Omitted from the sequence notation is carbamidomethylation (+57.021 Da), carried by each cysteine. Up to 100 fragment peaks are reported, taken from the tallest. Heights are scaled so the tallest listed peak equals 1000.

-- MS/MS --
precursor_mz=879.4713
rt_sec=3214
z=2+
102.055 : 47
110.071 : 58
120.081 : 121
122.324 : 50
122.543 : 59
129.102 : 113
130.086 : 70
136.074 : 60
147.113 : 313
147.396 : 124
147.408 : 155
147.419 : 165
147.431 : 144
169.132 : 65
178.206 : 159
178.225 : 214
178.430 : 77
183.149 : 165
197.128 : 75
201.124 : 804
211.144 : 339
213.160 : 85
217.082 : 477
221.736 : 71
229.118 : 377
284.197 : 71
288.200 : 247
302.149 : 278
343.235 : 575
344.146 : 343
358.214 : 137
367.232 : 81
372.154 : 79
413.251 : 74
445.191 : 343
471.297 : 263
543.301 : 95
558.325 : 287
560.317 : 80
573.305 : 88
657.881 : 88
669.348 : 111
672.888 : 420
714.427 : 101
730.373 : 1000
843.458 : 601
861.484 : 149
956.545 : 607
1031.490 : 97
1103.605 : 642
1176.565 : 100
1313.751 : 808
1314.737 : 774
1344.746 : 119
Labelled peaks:
- 120.081: immonium F
- 129.102: y1-H2O
- 130.086: y1-NH3
- 147.113: y1
- 169.132: int(PV-CO)
- 183.149: int(PL-CO)
- 197.128: int(PV)
- 201.124: a2
- 211.144: int(PL)
- 217.082: int(DT)
- 229.118: b2
- 284.197: int(LLG)
- 343.235: y3
- 358.214: int(PLF)
- 445.191: b4
- 471.297: y4
- 543.301: y10-H2O++
- 558.325: y5
- 730.373: y7
- 843.458: y8
- 956.545: y9
- 1103.605: y10
- 1313.751: y12
- 1314.737: y12 isotope
Best match: IDTDPLFLLGDSQPVK, very strong
Mods: none | Formula: C80H128N18O26 | Calculated monoisotopic mass: 1756.9247 Da | Matched intensity: 70% | Bonds covered: 10 of 15 | Specificity: one end was not made by the enzyme

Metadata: Tandem mass spectra were obtained on Orbitrap Fusion ETD by means of HCD fragmentation. The sample consists of synthetic peptides.